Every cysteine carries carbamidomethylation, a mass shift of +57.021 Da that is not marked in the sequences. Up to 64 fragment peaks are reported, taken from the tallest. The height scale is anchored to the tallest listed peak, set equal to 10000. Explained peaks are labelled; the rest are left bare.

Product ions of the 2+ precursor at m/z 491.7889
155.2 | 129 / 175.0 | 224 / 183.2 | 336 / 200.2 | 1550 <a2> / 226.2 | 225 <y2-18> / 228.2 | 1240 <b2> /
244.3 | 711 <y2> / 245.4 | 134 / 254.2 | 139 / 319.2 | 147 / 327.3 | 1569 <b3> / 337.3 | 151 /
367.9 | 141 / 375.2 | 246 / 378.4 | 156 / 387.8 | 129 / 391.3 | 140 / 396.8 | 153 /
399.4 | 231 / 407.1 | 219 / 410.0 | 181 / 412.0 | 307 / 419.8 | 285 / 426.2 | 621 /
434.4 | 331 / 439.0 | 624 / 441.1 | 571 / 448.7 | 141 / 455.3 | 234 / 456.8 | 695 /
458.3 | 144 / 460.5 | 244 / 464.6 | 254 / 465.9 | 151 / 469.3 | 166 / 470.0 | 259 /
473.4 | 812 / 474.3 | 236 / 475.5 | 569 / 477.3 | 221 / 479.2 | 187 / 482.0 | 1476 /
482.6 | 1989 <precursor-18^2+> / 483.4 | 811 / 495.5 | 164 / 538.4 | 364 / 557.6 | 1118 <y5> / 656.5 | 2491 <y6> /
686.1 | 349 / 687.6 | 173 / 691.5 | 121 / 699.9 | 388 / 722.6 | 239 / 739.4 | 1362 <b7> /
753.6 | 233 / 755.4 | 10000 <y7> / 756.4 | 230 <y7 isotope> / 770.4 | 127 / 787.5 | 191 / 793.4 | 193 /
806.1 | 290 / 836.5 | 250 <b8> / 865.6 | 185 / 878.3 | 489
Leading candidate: NIVVNQAPK
How sure: high, 99%
Precursor mass error: +2.6 ppm
Backbone bonds with an ion: 5 of 8
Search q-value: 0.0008
Protein's organism: Serendipita vermifera
Measured neutral mass: 981.563 Da
Residues whose order the peaks leave open: N1-I2, N5-A7

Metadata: Taxonomy: Serendipita vermifera MAFF 305830. Recorded for this sample: method: 2D LC-MS/MS, LTQ Orbitrap. Proteolytic enzyme: trypsin. MS2 resolution: low (0.5 m/z tolerance).